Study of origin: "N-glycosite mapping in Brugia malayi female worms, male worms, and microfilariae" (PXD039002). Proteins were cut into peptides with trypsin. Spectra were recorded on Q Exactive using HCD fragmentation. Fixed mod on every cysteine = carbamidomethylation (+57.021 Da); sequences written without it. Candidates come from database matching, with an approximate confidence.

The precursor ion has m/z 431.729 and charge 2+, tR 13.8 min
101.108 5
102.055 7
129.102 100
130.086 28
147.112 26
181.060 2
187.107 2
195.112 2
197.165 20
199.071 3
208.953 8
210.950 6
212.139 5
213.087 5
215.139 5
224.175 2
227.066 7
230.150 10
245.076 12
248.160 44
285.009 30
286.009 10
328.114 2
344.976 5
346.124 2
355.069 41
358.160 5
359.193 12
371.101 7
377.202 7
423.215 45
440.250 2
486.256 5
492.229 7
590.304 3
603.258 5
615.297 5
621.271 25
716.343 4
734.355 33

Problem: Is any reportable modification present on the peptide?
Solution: The answer is no.

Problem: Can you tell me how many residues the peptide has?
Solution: 7 residues.

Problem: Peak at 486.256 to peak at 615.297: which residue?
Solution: They sit 129.041 apart, and that matches glutamate (E) (residue mass 129.043).

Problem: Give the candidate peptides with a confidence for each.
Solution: KIEDETK (almost certain)

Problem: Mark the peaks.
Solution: 147.112 y_1, 248.160 y_2, 377.202 y_3, 492.229 y_4, 621.271 y_5, 734.355 y_6, 486.256 b_4, 615.297 b_5, 716.343 b_6, 129.102 y_1-18, 130.086 y_1-17, 230.150 y_2-18, 359.193 y_3-18, 603.258 y_5-18, 224.175 b_2-18, 101.108 a_1, 423.215 parent-17^2+, 227.066 internal ED-18, 245.076 internal ED, 328.114 internal DET-18, 346.124 internal DET, 358.160 internal IED, 102.055 E immonium

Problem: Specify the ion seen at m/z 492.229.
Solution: At m/z 492.229: y_4, corresponding to the last 4 residues (DETK), charge 1+.

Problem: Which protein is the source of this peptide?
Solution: Major antigen, putative (Bma-lfi-1.1, A0A4E9FCT2), residues 536 to 542 (not unique: other genes encoding it, 1).

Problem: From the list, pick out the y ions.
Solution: y1, y2, y3, y4, y5 and y6.

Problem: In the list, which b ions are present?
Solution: b4, b5 and b6.